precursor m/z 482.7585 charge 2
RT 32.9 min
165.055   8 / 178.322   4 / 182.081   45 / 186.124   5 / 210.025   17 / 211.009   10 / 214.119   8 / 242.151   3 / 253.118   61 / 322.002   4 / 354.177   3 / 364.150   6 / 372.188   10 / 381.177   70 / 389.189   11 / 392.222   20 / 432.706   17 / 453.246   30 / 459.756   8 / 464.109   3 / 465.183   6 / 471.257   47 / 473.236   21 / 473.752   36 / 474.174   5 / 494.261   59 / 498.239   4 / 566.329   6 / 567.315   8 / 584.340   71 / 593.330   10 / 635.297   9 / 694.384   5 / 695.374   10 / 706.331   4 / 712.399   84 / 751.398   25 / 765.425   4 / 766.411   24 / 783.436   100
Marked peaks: 182.081 (y1+ +Y) | 253.118 (y2+ +A) | 381.177 (y3+ +Q) | 494.261 (y4+ +I) | 593.330 (y5+ +V) | 694.384 (y6+ +T) | 751.398 (y7+ +G) | 214.119 (b2+ +NV) | 372.188 (b4+ +GT) | 471.257 (b5+ +V) | 584.340 (b6+ +I) | 712.399 (b7+ +Q) | 783.436 (b8+ +A) | 364.150 (y3-NH3+) | 354.177 (b4-H2O+) | 453.246 (b5-H2O+) | 566.329 (b6-H2O+) | 567.315 (b6-NH3+) | 695.374 (b7-NH3+) | 765.425 (b8-H2O+) | 766.411 (b8-NH3+) | 186.124 (a2+) | 473.752 (prec-H2O++) | 242.151 (int. IQ)
Peptide: NVGTVIQAY
Assignment confidence: very high
Modified residues: none | Elemental formula: C43H69N11O14 | Measured neutral mass: 963.502 Da

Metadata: The origin of the sample is Staphylococcus aureus. The sample: strain: USA300 JE2; material: cells; medium: tryptic soy agar with 100 mM MgCl2; time: 24 h growth; extract: streptavidin enrichment of probe-labelled proteins. The peptides come from proteins digested with trypsin. MS2 spectra: CID, acquired on LTQ Orbitrap.